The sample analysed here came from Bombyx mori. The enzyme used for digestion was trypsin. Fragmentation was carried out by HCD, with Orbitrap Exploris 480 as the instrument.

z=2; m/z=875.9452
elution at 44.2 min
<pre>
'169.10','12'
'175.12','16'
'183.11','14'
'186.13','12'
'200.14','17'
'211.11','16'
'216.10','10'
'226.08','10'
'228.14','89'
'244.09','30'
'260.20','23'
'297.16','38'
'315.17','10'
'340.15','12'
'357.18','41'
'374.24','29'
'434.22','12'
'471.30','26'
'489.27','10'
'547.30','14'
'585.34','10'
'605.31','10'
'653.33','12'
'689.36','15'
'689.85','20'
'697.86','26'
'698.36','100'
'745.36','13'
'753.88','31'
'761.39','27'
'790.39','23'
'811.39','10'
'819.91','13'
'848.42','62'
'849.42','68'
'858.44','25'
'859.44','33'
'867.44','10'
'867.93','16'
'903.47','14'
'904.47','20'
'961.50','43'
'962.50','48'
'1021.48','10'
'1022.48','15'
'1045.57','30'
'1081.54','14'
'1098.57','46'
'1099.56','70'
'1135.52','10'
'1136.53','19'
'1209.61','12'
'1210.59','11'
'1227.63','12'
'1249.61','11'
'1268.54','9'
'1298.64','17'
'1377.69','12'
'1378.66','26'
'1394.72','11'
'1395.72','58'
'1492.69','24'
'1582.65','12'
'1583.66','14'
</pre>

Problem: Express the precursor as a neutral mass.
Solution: Multiplying (m/z − 1.00728) by 2 gives a neutral mass of 1749.876 Da.

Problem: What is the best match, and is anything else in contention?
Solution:
1) INEPAQHLSGTNDNIK: 0.99

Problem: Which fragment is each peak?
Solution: [(260.20, "y2"), (374.24, "y3"), (489.27, "y4"), (761.39, "y7"), (848.42, "y8"), (961.50, "y9"), (1098.57, "y10"), (1394.72, "y13"), (697.86, "y13^2"), (228.14, "b2"), (357.18, "b3"), (653.33, "b6"), (790.39, "b7"), (903.47, "b8"), (1081.54, "y10-NH3"), (1209.61, "y11-NH3"), (1377.69, "y13-NH3"), (753.88, "y14-NH3^2"), (211.11, "b2-NH3"), (340.15, "b3-NH3"), (200.14, "a2"), (867.44, "precursor-NH3^2"), (297.16, "internal PAQ"), (434.22, "internal PAQH"), (547.30, "internal PAQHL"), (962.50, "y9 iso1")]

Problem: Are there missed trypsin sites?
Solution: Count: 0.